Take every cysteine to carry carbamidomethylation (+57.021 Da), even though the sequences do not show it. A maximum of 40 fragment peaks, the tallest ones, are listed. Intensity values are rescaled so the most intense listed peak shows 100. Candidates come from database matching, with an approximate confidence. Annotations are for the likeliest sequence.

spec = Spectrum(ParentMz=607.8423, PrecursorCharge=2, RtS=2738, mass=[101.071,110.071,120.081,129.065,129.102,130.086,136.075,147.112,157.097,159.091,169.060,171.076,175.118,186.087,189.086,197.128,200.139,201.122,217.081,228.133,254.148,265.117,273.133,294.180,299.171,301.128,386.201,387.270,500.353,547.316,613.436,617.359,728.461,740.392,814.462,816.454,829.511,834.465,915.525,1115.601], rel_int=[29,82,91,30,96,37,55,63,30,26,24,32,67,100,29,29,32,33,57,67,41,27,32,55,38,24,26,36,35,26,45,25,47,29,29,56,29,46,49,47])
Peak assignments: {"a_2": 129.102, "b_2": 157.097, "y_1": 175.118, "y_3": 387.270, "y_4": 500.353, "y_5": 613.436, "y_6": 728.461, "y_7": 829.511, "y_10": 1115.601}
Peptide call: VGDNTDLIVIR
Confidence: 0.99
Modifications: none; Elemental formula: C52H91N15O18; Error: +2.8 ppm; Bonds covered: 8 of 10; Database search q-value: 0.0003; Precursor neutral mass: 1213.670 Da; Stretches of unproven order: D3-N4, V9-I10

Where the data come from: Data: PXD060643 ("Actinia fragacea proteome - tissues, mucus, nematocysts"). This one is from Actinia fragacea. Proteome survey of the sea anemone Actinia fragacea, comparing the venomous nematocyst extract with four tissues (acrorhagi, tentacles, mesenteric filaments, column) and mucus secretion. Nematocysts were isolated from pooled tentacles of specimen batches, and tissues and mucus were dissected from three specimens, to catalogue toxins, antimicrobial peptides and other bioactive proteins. The peptides result from digestion with trypsin. Tandem mass spectra were obtained on Q Exactive HF by means of HCD fragmentation.